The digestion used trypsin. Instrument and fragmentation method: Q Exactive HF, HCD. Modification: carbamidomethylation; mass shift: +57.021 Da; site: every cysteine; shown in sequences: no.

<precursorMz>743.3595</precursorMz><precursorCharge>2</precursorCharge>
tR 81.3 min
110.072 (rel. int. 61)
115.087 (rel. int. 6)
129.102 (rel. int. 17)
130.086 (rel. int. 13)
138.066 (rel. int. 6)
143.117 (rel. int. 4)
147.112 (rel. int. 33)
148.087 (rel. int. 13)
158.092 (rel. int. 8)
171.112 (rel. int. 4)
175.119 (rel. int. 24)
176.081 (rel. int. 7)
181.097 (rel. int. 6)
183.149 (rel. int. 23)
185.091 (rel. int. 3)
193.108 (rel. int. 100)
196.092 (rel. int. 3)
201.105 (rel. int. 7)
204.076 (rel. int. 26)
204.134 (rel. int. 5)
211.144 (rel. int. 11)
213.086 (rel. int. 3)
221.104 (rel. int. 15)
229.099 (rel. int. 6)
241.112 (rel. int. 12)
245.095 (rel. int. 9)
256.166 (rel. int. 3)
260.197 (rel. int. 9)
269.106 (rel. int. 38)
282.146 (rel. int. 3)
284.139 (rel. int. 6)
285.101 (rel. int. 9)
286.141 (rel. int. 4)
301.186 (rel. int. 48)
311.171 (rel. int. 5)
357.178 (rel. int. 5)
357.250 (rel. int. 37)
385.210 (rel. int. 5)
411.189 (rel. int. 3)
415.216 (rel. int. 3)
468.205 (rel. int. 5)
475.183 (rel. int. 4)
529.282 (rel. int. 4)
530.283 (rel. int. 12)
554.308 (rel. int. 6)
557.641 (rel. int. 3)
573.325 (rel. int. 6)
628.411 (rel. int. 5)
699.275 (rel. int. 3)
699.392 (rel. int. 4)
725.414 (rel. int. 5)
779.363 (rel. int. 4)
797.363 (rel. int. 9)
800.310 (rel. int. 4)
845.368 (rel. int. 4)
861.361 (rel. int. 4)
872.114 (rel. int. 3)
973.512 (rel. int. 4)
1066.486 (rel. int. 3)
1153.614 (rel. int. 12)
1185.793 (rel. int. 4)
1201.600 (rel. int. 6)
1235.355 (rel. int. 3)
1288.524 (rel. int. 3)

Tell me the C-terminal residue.
It is lysine (K).

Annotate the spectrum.
y1: 147.112
y2: 260.197
y3: 357.250
y5: 573.325
y9: 973.512
b2: 269.106
b7: 800.310
y1-18: 129.102
y1-17: 130.086
y7-18: 725.414
y11-64: 1153.614
a2: 241.112
int PM(ox)TE: 475.183
imm H: 110.072

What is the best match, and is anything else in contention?
HMPM(ox)TEGITDPLK - 85% / HM(ox)PMTEGITDPLK - 10%